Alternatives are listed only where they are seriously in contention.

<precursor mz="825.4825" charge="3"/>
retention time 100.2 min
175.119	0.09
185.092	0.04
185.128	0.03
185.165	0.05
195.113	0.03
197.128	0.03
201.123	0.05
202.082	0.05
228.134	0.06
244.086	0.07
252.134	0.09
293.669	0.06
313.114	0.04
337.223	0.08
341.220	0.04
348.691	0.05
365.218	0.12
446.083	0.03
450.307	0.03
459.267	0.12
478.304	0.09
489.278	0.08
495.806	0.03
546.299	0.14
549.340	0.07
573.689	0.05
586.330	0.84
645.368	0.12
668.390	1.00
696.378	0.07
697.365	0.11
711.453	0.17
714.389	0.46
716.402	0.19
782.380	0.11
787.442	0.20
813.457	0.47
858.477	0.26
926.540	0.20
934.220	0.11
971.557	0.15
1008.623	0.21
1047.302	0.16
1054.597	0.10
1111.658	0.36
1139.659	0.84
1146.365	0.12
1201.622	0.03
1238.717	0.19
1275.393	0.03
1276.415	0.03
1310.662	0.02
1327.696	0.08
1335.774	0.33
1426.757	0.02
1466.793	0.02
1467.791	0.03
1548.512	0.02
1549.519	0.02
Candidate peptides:
1. RALLGSIPSLMPPGLLAAAVSGLGGR (confidence 0.90)
Formula: C110H192N32O30S
Monoisotopic mass: 2473.4203 Da
Precursor error: +2.2 ppm
Cleavages seen: 12 of 25
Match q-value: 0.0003
Taxon: Mus musculus
Peak annotations: 668.390 -> y15^2+, 1139.659 -> b11, 1111.658 -> a11, 1335.774 -> y15, 858.477 -> y10, 1008.623 -> b10, 787.442 -> y9, 1238.717 -> y14, 716.402 -> y8, 711.453 -> b7, 971.557 -> y11, 546.299 -> y6, 365.218 -> PPGL internal, 645.368 -> y7, 459.267 -> y5, 175.119 -> y1, 478.304 -> PPGLL internal, 252.134 -> PPG internal, 549.340 -> PPGLLA internal, 228.134 -> GLG internal, 201.123 -> SI internal, 185.092 -> PS internal, 495.806 -> b10-H2O^2+, 195.113 -> PP internal, 185.128 -> AL internal

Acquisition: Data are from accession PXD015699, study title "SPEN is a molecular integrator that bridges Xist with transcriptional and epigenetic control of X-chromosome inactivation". Derived from Mus musculus. Sample conditions: material: nuclear extract; extract: GFP-trap immunoprecipitate. The peptides result from digestion with trypsin. Spectra were acquired by HCD fragmentation; the instrument was Q Exactive HF-X.